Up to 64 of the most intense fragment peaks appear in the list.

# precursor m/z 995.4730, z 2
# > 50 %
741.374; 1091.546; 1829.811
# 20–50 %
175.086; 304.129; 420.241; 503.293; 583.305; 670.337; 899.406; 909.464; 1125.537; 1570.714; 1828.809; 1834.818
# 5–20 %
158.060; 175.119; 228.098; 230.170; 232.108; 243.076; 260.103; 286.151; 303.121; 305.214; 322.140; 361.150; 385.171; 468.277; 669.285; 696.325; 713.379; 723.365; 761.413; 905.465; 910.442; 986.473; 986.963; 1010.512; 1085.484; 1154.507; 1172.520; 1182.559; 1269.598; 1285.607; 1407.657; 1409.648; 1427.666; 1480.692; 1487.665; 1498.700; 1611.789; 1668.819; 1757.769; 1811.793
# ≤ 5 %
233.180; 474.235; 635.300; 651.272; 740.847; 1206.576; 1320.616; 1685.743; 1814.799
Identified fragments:
- 175.119: y1 +R
- 503.293: y4 +TVQ
- 905.465: y8
- 1091.546: y9 +W
- 1206.576: y10 +D
- 1320.616: y11 +N
- 1407.657: y12 +S
- 1570.714: y13 +Y
- 420.241: b1 +[TMTpro]-D
- 583.305: b2 +Y
- 670.337: b3 +S
- 899.406: b5 +ND
- 1085.484: b6 +W
- 1172.520: b7 +S
- 1285.607: b8 +L
- 1487.665: b10 +SD
- 286.151: y2-NH3
- 1154.507: b7-H2O
- 986.473: parent-H2O^2
- 986.963: parent-NH3^2
- 474.235: int WSLS
- 305.214: tag ion
Likeliest peptide: [TMTpro]-DYSNDWSLSDTVQR [confident]
Mods: a TMTpro tag on the N-terminus; Calculated monoisotopic mass: 1988.9400 Da; Mass error: -4.3 ppm; Share of listed intensity explained: 38%; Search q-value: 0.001; From protein: Spermatogenesis-defective protein 39 homolog (Vipas39, Q8BGQ1); Protein positions: 148-161; Neutral mass: 1988.931 Da; Residues the ladder does not order: S9-D10, T11-Q13

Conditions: Material from Mus musculus was analysed. Sample details: extract: streptavidin-enriched biotinylated proteins; fraction: fraction 3. Digestion: trypsin. Fragmentation was carried out by HCD.